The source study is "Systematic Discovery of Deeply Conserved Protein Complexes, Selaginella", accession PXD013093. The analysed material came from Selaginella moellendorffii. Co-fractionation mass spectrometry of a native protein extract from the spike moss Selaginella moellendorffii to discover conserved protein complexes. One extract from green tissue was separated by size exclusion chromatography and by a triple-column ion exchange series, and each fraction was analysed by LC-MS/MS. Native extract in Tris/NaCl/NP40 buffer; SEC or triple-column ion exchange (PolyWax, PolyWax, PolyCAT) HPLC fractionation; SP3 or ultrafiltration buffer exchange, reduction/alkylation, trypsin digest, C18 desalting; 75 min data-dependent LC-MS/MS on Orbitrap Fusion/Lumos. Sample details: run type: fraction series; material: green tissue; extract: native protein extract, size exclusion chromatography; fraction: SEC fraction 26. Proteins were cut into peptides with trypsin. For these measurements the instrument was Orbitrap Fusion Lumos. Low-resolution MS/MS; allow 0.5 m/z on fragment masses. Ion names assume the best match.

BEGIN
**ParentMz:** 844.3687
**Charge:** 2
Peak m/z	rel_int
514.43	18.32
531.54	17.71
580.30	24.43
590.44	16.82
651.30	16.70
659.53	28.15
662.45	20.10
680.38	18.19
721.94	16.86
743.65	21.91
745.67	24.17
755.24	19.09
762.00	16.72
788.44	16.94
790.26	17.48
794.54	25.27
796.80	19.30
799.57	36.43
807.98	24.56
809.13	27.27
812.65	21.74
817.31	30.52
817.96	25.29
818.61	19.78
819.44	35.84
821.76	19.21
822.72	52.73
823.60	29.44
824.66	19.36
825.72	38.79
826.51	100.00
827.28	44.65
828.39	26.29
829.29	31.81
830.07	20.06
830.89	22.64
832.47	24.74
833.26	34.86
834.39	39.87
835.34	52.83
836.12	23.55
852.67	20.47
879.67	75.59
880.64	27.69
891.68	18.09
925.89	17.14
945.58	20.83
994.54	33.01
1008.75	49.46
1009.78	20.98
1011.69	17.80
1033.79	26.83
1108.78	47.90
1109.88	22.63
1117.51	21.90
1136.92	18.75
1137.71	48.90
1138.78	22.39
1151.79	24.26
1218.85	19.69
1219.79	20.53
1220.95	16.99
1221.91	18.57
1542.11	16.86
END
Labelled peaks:
514.43 y5-17
531.54 y5
651.30 y11^2+
659.53 y6
662.45 b5-18
680.38 b5
822.72 y7
823.60 y7 13C
835.34 parent-18^2+
879.67 y8
880.64 y8 13C
1008.75 y9
1009.78 y9 13C
1137.71 y10
1138.78 y10 13C
Top candidate: EEEYEEGYQLDGVK
Reliability: 99%
Alternatives: none close
Chemical formula: C73H106N16O30
Monoisotopic mass: 1686.7261 Da
Bond coverage: 7 of 13
Stretches of unproven order: L10-K14